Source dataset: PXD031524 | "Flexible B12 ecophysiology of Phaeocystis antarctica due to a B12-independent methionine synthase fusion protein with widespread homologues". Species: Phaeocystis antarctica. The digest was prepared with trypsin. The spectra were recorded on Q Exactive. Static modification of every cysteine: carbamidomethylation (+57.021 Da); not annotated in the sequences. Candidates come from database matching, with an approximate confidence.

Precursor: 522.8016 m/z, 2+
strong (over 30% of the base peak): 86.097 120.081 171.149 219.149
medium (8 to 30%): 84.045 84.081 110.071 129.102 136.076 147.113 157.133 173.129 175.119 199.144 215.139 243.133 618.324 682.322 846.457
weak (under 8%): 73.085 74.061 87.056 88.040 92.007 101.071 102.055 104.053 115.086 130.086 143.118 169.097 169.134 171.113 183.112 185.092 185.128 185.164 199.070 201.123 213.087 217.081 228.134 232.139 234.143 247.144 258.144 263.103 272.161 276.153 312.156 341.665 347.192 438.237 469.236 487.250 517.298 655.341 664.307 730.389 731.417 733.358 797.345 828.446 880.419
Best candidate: VVDTLGLAEK
Match confidence: high
Modified residues: none | Elemental formula: C46H81N11O16 | Explained intensity: 44% | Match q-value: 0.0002 | Organism: Phaeocystis antarctica | Observed mass: 1043.589 Da
Explained peaks:
147.113 → y1 +K
276.153 → y2 +E
347.192 → y3 +A
517.298 → y5 +GL
846.457 → y8 +DTL
199.144 → b2 +VV
129.102 → y1-H2O
130.086 → y1-NH3
258.144 → y2-H2O
828.446 → y8-H2O
171.149 → a2
272.161 → int(TLG)
74.061 → immonium T
84.045 → immonium E-H2O
84.081 → immonium K-NH3
86.097 → immonium L/I
88.040 → immonium D
102.055 → immonium E